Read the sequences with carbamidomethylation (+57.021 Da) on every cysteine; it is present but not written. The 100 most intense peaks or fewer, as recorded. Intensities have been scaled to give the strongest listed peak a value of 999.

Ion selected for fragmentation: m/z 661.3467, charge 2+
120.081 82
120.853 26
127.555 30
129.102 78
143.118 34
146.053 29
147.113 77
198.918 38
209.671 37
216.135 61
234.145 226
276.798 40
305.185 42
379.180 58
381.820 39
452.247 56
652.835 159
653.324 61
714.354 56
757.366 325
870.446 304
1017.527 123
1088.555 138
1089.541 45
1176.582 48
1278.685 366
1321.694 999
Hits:
- (carb)-RKQGEDIFASK (0.75)
- something unlisted (0.25)
Neutral mass: 1320.679 Da
Labelled peaks: 120.081: imm(F); 129.102: y1-H2O; 147.113: y1; 216.135: y2-H2O; 234.145: y2; 305.185: y3; 379.180: b6++; 452.247: y4; 652.835: p-NH3++; 757.366: b6; 870.446: b7; 1017.527: b8; 1088.555: b9; 1321.694: p

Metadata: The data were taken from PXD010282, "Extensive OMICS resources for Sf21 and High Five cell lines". Organisms in this study: Spodoptera frugiperda and Trichoplusia ni. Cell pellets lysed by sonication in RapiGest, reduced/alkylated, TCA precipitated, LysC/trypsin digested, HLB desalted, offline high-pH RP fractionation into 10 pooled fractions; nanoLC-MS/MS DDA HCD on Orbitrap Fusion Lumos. Conditions of this sample: strain: High Five; material: cells; extract: tryptic peptides, high pH reversed-phase prefractionated; method: MaxQuant Andromeda peak list, HCD FTMS. Digestion enzyme: trypsin. Multiply charged fragments may be listed at their singly charged m/z, since the data were charge-deconvoluted.